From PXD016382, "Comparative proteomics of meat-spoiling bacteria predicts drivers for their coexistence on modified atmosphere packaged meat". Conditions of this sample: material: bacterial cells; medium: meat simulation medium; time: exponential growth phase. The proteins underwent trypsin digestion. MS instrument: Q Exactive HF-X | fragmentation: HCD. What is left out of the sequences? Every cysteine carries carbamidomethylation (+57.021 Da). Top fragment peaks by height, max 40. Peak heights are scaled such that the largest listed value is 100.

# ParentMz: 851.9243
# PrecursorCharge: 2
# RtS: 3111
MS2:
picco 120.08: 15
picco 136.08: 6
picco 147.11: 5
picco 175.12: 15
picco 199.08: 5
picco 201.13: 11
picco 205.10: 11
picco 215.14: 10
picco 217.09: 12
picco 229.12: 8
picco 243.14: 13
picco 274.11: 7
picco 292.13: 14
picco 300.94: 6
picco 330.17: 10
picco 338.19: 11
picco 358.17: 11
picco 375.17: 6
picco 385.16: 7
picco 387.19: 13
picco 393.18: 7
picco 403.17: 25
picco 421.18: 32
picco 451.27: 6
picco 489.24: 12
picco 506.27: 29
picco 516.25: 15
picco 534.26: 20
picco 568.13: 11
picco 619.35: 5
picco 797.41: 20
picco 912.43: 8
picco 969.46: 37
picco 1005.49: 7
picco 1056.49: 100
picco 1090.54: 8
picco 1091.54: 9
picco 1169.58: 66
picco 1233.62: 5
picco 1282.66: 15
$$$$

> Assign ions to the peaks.
imm F 120.08; imm Y 136.08; y1+ 175.12; int(SE-H2O) 199.08; int(IS) 201.13; b2+ 205.10; int(EI-CO) 215.14; int(SE) 217.09; int(EI) 243.14; b3+ 292.13; int(SEI) 330.17; y2+ 338.19; int(GSEI) 387.19; a4+ 393.18; b4-H2O+ 403.17; b4+ 421.18; y3+ 451.27; a5+ 506.27; b5-H2O+ 516.25; b5+ 534.26; y6+ 797.41; y7+ 912.43; y8+ 969.46; y9+ 1056.49; y10+ 1169.58; y11+ 1282.66

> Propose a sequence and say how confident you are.
FGSEIISGDSMQIYR [0.99]

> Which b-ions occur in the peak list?
b2, b3, b4 and b5.